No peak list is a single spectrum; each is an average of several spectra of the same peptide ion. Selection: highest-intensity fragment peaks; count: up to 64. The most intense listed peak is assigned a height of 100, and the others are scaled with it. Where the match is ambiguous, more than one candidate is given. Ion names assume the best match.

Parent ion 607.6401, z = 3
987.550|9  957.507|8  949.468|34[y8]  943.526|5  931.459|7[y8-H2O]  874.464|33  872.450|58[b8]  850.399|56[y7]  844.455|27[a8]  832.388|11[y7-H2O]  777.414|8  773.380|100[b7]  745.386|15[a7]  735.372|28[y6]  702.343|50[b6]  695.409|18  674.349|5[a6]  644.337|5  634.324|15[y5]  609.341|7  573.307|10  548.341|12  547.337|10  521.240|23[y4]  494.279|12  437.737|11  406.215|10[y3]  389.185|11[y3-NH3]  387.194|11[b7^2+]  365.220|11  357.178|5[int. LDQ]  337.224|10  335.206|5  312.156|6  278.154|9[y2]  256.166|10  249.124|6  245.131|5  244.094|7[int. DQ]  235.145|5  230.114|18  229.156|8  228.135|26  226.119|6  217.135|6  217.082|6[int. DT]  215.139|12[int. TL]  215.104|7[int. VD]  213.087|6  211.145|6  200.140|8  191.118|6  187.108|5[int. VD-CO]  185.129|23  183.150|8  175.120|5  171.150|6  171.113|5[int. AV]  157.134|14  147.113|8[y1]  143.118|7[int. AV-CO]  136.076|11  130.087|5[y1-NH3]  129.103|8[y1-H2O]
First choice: ERSSLEAVVDTLDQMK [99%]
PTMs: none | Monoisotopic mass: 1819.8986 Da | Share of listed intensity explained: 60% | Bonds covered: 10 of 15 | Organism: Escherichia coli | Stretches of unproven order: E1-E6

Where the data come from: Organism of origin: Escherichia coli. Fragmentation mode: HCD.